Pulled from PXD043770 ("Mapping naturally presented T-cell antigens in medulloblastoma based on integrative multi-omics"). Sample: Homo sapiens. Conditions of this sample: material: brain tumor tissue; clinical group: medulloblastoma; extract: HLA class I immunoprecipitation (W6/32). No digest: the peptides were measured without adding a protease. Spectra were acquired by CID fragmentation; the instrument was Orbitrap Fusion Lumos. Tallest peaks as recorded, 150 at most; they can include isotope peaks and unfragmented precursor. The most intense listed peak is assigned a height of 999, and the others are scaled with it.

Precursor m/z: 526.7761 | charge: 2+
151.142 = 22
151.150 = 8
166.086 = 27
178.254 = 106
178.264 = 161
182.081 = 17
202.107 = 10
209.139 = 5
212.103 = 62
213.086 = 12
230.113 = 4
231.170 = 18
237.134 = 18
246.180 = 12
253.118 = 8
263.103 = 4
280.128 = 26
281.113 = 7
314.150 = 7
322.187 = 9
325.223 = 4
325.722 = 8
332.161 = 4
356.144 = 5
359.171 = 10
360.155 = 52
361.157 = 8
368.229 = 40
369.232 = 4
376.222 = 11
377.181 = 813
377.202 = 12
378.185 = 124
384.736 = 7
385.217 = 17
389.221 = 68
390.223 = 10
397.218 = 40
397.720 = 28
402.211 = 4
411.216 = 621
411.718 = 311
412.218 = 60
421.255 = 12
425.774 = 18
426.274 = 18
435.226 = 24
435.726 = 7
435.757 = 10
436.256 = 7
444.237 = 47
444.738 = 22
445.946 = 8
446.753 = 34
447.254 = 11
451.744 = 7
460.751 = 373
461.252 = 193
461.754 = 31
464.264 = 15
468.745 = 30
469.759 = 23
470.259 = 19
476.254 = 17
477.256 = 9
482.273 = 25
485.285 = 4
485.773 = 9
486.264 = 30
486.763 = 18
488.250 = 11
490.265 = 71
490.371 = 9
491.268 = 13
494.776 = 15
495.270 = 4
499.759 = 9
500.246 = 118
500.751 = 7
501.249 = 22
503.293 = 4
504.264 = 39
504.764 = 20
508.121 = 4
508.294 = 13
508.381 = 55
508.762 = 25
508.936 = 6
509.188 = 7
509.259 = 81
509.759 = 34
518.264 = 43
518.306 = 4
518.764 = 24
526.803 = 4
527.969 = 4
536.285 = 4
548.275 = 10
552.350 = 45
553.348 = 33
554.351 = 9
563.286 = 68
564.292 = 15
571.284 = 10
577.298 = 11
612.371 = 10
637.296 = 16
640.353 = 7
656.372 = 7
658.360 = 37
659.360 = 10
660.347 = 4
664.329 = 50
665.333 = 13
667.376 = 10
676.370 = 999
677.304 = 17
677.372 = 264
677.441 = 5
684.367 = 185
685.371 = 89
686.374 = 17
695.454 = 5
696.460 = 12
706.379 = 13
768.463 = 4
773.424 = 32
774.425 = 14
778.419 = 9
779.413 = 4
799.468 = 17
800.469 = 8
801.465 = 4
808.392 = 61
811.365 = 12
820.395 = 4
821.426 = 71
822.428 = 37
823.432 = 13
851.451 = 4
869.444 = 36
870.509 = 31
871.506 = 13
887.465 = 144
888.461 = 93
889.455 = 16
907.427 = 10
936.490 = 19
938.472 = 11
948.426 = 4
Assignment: KLM[+15.9949]SSLPNF (confident)
Modified residues: oxidation on M3
Elemental formula: C47H77N11O14S
Monoisotopic mass: 1051.5372 Da
Error: +0.4 ppm
Source protein: KH domain-containing RNA-binding protein QKI (QKI, Q96PU8)
Position in protein: 26-34
Taxon: Homo sapiens
Order not shown by the fragments: K1-L2
Peak identities: 166.086: y1 | 212.103: int(PN) | 263.103: y2-NH3 | 280.128: y2 | 325.223: b3-CH4SO | 359.171: y3-H2O | 360.155: y3-NH3 | 361.157: y3-NH3 M+1 | 377.181: y3 | 378.185: y3 M+1 | 389.221: b3 | 390.223: b3 M+1 | 412.218: int(SLPN) | 444.237: b8++ | 444.738: b8++ M+1 | 476.254: b4 | 477.256: b4 M+1 | 490.265: y4 | 491.268: y4 M+1 | 494.776: precursor-CH4SO++ | 518.264: precursor-NH3++ | 518.764: precursor-NH3++ M+1 | 563.286: b5 | 564.292: b5 M+1 | 577.298: y5 | 612.371: b6-CH4SO | 658.360: b6-H2O | 659.360: b6-H2O M+1 | 664.329: y6 | 665.333: y6 M+1 | 676.370: b6 | 677.372: b6 M+1 | 773.424: b7 | 774.425: b7 M+1 | 811.365: y7 | 887.465: b8 | 888.461: b8 M+1 | 907.427: y8-NH3